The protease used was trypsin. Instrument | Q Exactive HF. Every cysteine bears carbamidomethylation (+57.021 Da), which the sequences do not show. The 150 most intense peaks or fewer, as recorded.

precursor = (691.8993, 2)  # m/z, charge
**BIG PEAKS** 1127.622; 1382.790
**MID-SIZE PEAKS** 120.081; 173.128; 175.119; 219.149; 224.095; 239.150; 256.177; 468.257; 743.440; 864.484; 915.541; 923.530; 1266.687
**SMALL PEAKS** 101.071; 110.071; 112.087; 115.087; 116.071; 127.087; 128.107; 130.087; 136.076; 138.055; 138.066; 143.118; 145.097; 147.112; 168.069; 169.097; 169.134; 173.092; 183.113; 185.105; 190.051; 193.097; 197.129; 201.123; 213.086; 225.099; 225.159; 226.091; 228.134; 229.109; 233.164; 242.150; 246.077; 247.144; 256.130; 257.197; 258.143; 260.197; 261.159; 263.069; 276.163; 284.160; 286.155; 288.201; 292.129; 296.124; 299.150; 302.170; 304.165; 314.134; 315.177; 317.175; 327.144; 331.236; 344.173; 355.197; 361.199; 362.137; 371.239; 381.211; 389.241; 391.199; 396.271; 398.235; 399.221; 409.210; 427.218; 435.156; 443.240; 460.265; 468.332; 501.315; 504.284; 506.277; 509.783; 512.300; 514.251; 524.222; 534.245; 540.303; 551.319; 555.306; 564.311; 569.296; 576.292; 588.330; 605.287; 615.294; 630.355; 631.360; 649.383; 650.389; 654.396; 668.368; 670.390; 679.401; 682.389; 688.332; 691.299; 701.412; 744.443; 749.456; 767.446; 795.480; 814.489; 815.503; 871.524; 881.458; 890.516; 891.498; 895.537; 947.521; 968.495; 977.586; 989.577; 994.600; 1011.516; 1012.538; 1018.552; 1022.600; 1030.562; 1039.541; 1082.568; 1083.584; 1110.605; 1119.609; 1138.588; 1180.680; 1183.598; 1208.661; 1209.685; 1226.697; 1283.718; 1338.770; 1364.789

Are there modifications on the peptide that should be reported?
Negative.

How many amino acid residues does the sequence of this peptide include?
Residue count: 11.

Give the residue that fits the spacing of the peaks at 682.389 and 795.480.
It works out to 113.091, which fits leucine or isoleucine (L/I) (residue mass 113.084).

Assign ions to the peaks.
1382.79 precursor; 1127.62 y9; 239.15 b2-NH3; 915.54 y7; 468.26 b4; 175.12 y1; 923.53 b8; 256.18 b2; 1266.69 y10-NH3; 701.41 y5; 682.39 b6; 994.60 a9; 1022.60 b9; 795.48 b7; 1030.56 y8; 344.17 y2-NH3; 1180.68 a10; 569.30 b5; 814.49 y6; 1283.72 y10; 588.33 y4; 314.13 internal PDT; 101.07 Q immonium; 213.09 internal PD; 427.22 internal PDTI; 895.54 a8; 242.15 internal IQ; 361.20 y2; 1208.66 b10; 460.27 y3; 443.24 y3-NH3; 112.09 R-NH3 immonium; 1012.54 y8-H2O; 1110.61 y9-NH3; 564.31 y9²⁺; 654.40 a6; 286.16 internal VW; 540.30 internal PDTII; 555.31 y9-H2O²⁺; 228.13 internal QV; 296.12 internal PDT-H2O; 389.24 b7-H2O²⁺; 398.24 b7²⁺

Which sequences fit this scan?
{"VRPDTIIQVWR": 0.99}

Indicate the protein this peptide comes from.
Beta-hexosaminidase subunit alpha (Hexa, P29416), residues 382 to 392.

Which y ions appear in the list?
y1, y2, y3, y4, y5, y6, y7, y8, y9 and y10.